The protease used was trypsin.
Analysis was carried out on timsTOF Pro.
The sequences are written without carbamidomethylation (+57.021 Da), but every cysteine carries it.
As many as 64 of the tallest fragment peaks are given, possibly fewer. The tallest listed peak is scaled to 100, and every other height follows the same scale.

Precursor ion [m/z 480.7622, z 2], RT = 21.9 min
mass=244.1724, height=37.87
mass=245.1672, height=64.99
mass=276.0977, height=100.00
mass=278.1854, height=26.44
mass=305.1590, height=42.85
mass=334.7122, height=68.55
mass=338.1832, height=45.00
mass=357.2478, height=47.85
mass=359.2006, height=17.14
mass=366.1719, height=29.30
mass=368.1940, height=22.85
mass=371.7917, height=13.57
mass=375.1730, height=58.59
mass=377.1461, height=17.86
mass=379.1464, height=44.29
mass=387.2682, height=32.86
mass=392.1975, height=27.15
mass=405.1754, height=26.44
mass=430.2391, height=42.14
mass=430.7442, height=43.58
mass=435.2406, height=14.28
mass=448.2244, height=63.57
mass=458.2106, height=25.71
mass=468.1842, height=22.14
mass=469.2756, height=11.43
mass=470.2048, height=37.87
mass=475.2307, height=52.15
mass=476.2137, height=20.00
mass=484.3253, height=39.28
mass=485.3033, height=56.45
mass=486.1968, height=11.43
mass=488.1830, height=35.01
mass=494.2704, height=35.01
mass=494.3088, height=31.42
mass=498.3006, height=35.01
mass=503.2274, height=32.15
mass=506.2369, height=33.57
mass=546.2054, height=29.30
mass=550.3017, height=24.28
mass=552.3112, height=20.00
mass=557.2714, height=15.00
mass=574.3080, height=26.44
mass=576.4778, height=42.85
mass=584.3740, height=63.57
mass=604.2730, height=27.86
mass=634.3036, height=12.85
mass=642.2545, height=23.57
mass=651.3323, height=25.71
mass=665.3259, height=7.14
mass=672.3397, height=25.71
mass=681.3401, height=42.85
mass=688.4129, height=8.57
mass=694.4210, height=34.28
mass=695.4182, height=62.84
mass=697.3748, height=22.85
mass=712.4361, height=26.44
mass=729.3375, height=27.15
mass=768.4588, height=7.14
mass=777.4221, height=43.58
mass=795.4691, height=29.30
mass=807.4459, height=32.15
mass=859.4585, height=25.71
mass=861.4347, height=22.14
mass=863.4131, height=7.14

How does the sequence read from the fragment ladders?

Precursor m/z 480.7622 at 2+ works out to 959.510 Da neutral mass.

Stepping through the y ions from the C-terminus, beginning from water plus a proton (19.018):
y(n) 357.2478: +338.2300 = an unassigned stretch
y(n) 485.3033: +128.0555 = Q
y(n) 584.3740: +99.0707 = V
y(n) 712.4361: +128.0621 = Q
y(n) 859.4585: +147.0224 = M(+15.99)
Last y -> MH+ (whole peptide): 101.06 = T

b fragments, read from the N-terminus, starting with one proton (1.007):
b(n) 377.1461: +376.1388 = an unassigned stretch
b(n) 476.2137: +99.0676 = V
b(n) 604.2730: +128.0593 = Q
Step from the last b ion to MH+ less water: 338.23 = an unassigned stretch

Reading, N- to C-terminus: TM(ox)QVQ[gap 338.2300] (unresolved stretches are given as masses).

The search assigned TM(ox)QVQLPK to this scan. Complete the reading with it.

LPK accounts for the 338.2300 gap (calc. 338.232).
Total: 959.511 Da calculated, 959.510 Da from the precursor.

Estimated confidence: 99%
Assigned peaks:
357.25  y3
377.15  b3
430.24  y7^2
430.74  y7^2 13C
458.21  b4-H2O
476.21  b4
485.30  y4
584.37  y5
604.27  b5
712.44  y6
795.47  y7-CH4SO
859.46  y7